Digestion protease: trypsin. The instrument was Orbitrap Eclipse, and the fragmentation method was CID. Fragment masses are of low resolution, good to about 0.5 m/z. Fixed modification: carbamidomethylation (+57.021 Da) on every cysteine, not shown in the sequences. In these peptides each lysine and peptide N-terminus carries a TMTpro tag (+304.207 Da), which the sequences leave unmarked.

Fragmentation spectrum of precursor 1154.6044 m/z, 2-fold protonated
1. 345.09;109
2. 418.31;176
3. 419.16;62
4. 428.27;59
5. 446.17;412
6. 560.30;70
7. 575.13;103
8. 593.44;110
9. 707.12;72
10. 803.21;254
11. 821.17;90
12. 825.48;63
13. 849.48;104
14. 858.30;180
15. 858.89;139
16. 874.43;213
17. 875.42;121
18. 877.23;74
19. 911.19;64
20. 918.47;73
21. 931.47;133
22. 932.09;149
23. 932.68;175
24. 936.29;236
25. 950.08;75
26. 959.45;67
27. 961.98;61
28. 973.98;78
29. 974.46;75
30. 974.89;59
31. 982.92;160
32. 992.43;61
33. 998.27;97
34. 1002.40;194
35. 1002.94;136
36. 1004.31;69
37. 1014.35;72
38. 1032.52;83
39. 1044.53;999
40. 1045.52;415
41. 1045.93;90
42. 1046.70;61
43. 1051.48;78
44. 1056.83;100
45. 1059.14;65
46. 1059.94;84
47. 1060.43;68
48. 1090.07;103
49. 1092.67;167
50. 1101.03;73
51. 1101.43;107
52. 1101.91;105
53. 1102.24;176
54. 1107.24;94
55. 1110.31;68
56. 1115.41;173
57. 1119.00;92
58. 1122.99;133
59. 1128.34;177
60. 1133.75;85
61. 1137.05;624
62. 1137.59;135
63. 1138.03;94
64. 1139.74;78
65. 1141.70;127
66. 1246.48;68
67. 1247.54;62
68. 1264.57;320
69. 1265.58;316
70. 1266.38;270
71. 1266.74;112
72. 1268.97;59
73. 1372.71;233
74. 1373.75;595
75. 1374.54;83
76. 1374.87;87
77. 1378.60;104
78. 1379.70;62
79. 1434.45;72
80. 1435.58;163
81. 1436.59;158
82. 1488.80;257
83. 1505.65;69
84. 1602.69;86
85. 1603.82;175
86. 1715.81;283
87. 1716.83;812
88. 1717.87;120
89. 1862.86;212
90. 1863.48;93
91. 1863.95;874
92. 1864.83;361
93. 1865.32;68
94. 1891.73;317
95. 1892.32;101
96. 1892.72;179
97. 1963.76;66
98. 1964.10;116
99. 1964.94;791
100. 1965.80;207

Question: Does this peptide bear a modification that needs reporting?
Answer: No, none.

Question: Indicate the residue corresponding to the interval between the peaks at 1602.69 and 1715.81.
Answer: Delta = 113.12; match: leucine or isoleucine (L/I) (residue mass 113.08).

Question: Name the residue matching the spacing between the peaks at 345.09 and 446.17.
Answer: For a gap of 101.08, the match is threonine (T), with residue mass 101.05.

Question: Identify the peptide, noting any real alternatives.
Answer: IAANEAGINTLDDLFTGPTA
ID confidence: 0.99

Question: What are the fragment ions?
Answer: 345.09 [y4]; 446.17 [y5]; 936.29 [y9]; 1264.57 [y12]; 1505.65 [y15]; 418.31 [b1]; 560.30 [b3]; 874.43 [b6]; 931.47 [b7]; 1044.53 [b8]; 1372.71 [b11]; 1602.69 [b13]; 1715.81 [b14]; 1862.86 [b15]; 1964.10 [b16]; 428.27 [y5-H2O]; 575.13 [y6-H2O]; 918.47 [y9-H2O]; 1246.48 [y12-H2O]; 1141.70 [b9-NH3]; 419.16 [b1+i]; 875.42 [b6+i]; 1045.52 [b8+i]; 1265.58 [y12+i]